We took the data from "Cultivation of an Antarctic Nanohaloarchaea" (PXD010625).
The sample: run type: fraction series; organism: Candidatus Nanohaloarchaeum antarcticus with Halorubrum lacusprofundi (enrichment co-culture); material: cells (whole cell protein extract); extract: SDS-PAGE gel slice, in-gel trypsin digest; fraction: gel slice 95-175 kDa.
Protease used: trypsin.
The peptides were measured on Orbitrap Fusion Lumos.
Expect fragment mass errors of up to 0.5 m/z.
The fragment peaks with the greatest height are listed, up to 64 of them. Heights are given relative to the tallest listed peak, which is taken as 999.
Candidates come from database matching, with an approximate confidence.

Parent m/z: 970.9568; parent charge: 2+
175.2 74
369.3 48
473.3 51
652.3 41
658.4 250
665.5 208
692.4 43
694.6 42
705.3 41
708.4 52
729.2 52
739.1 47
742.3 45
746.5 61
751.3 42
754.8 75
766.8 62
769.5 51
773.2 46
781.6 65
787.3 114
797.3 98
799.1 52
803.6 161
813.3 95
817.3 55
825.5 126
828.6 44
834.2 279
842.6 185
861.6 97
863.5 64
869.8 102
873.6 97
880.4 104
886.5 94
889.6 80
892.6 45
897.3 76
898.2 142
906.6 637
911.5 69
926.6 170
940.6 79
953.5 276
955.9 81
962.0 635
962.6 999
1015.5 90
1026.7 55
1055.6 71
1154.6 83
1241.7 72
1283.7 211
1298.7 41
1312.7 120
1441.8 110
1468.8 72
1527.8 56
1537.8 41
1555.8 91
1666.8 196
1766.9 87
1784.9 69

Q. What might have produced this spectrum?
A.
#1 EQPQEASREVEGQSPNR - 0.99

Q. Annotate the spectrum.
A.
  175.2 y1
  369.3 y3-NH3
  473.3 y4
  658.4 y6
  665.5 y12^2 or b6-H2O
  742.3 a7
  787.3 y7
  842.6 y15^2
  886.5 y8
  906.6 y16^2
  926.6 b8
  962.0 prec-H2O^2
  1015.5 y9
  1055.6 b9
  1154.6 b10
  1241.7 y11-NH3
  1283.7 b11
  1312.7 y12-NH3 or a12
  1441.8 y13-NH3
  1468.8 b13
  1527.8 a14
  1537.8 b14-H2O
  1555.8 b14
  1666.8 y15-NH3
  1766.9 b16